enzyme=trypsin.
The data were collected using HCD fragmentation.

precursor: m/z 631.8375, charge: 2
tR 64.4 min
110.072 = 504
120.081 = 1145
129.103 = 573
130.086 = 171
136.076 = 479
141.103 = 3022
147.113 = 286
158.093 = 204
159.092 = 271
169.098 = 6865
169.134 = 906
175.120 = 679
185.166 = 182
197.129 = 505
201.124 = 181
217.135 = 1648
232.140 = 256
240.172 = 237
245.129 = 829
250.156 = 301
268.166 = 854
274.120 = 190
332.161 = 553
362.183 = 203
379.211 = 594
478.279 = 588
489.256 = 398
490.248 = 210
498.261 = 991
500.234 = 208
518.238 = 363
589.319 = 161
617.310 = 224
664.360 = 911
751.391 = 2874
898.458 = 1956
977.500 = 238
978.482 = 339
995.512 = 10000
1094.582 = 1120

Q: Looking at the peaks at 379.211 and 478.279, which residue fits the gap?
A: The observed gap, 99.068, agrees with the residue mass of valine (V), 99.068.

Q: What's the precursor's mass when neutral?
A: 1261.660 Da, which is the difference m/z − 1.00728 multiplied by 2.

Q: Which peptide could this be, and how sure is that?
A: APVPFSWVFGR (high)

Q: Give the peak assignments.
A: 120.081 = imm. F | 141.103 = a2 | 158.093 = y1-NH3 | 159.092 = imm. W | 169.098 = b2 | 169.134 = internal PV-CO | 175.120 = y1 | 197.129 = internal PV | 217.135 = internal PF-CO | 232.140 = y2 | 240.172 = a3 | 245.129 = internal PF | 250.156 = b3-H2O | 268.166 = b3 | 274.120 = internal SW | 332.161 = internal PFS | 362.183 = y3-NH3 | 379.211 = y3 | 478.279 = y4 | 489.256 = y8-H2O^2 | 490.248 = internal WVFG | 498.261 = y8^2 | 518.238 = internal PFSW | 617.310 = internal PFSWV | 664.360 = y5 | 751.391 = y6 | 898.458 = y7 | 977.500 = y8-H2O | 978.482 = y8-NH3 | 995.512 = y8 | 1094.582 = y9

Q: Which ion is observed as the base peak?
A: The peak at m/z 995.512 is the ion y8, which here means the last 8 residues (PFSWVFGR), charge 1+.

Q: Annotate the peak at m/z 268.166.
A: m/z 268.166 is due to b3, that is, the first 3 residues (APV), charge 1+.